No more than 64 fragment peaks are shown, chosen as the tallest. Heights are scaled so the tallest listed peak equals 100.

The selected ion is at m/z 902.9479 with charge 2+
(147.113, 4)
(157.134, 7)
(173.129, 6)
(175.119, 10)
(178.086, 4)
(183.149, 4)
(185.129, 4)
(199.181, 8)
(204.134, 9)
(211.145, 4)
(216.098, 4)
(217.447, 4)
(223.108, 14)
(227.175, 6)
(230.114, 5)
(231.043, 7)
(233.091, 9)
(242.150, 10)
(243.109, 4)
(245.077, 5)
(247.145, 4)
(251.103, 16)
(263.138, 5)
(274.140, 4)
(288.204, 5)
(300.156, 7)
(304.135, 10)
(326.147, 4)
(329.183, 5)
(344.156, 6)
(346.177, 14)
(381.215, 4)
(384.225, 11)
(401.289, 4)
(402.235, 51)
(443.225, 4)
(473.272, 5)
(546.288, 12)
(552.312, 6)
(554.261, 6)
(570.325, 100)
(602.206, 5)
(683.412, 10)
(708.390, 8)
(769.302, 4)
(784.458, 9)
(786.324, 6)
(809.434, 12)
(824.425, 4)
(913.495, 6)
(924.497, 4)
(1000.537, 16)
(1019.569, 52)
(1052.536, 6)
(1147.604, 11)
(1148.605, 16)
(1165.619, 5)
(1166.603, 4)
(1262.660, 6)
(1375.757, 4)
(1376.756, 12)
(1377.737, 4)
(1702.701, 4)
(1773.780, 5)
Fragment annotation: a2 (157.134), y1 (175.119), b2 (185.129), y2 (288.204), b3 (300.156), y3 (401.289), y5 (708.390), b7-NH3 (769.302), b7 (786.324), y6 (809.434), y8 (1019.569), y9 (1148.605), y10 (1262.660)
Peptide call: AIDENNEPITC(+57.02)FLIR (very high, 99%)
Explained intensity: 23%; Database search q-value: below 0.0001; Protein's organism: Bos taurus

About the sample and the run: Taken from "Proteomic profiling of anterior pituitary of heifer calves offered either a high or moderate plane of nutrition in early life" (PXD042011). The sample was obtained from Bos taurus. The sample: material: anterior pituitary; time: 21 weeks of age. Protease used: trypsin. Fragmentation: HCD; instrument: Q Exactive HF.